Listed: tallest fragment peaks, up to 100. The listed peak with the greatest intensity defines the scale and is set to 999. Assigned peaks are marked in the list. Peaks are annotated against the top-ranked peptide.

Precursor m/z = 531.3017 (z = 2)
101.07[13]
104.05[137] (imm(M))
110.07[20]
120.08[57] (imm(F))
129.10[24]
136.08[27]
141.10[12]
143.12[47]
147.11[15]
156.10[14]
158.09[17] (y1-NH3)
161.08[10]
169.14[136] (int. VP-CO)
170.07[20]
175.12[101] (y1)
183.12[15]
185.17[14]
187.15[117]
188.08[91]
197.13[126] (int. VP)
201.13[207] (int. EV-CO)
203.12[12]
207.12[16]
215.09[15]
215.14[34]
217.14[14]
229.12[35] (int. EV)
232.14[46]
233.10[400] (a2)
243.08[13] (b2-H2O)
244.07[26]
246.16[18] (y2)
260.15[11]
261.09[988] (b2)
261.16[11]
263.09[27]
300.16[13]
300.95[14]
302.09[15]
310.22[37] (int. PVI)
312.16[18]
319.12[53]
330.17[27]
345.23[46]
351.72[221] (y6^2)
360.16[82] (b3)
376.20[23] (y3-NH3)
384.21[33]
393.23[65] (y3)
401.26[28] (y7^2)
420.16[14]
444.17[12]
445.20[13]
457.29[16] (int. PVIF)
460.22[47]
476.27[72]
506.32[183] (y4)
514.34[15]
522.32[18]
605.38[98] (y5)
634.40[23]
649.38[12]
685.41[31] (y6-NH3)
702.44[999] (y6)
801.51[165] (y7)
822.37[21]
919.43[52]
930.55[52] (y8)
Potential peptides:
* MEVPVIFAR	99%
Elemental formula: C49H80N12O12S
Calculated monoisotopic mass: 1060.5739 Da
Precursor mass error: +14.0 ppm
Intensity explained: 78%
Backbone bonds with an ion: 8 of 8
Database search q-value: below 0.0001
Organism: Carnobacterium divergens
Measured neutral mass: 1060.589 Da

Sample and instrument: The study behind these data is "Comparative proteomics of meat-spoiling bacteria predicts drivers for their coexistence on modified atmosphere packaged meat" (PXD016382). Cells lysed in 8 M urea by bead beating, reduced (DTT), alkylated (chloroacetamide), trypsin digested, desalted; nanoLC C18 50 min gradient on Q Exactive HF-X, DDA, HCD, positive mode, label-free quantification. Recorded for this sample: material: bacterial cells; medium: meat simulation medium; time: exponential growth phase. The proteins were cleaved with trypsin. The instrument in this experiment was Q Exactive HF-X; ions were fragmented by HCD.